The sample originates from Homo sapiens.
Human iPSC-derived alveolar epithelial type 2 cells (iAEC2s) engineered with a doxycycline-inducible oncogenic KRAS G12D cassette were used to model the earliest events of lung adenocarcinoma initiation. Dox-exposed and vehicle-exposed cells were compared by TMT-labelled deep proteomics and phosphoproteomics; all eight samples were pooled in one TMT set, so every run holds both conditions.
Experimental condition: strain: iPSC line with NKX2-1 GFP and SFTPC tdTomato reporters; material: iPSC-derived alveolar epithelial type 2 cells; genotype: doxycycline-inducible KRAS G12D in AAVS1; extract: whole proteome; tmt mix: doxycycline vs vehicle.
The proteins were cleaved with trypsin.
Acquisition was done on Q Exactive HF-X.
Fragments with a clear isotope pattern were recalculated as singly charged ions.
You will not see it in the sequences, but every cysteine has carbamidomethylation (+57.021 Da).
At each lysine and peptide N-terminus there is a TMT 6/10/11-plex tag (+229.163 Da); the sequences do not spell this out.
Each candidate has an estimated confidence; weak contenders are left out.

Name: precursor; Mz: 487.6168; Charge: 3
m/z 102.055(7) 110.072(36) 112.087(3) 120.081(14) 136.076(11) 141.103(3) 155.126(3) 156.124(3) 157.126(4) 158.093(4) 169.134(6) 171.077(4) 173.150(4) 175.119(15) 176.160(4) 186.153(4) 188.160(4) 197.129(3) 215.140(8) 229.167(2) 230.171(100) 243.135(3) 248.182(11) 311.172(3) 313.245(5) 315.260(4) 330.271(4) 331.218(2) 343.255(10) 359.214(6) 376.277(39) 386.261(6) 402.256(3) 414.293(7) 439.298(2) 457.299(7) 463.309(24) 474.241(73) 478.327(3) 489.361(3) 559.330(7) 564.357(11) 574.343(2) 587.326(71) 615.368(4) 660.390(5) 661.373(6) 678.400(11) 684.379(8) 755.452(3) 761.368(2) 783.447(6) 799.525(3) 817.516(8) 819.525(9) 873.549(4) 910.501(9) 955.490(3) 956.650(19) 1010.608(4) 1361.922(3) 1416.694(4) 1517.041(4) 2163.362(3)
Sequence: EDLPVNTSK (0.99)
PTMs: only the fixed ones
Monoisotopic mass: 1459.8288 Da
Explained intensity: 59%
Backbone bonds with an ion: 8 of 8
Source protein: Protein LYRIC (MTDH, Q86UE4)
Protein positions: 471-479
Taxon: Homo sapiens
Residues the ladder does not order: none
Ion assignments:
whole tag	230.171
b2	474.241
b3	587.326
y1	376.277
y2	463.309
y3	564.357
y4	678.400
b4	684.379
a3	559.330
Imm-E	102.055
b5	783.447
b1	359.214
int. PV-CO	169.134
y4-NH3	661.373
y4-H2O	660.390
int. PV	197.129
a5	755.452
int. PVN	311.172
a1	331.218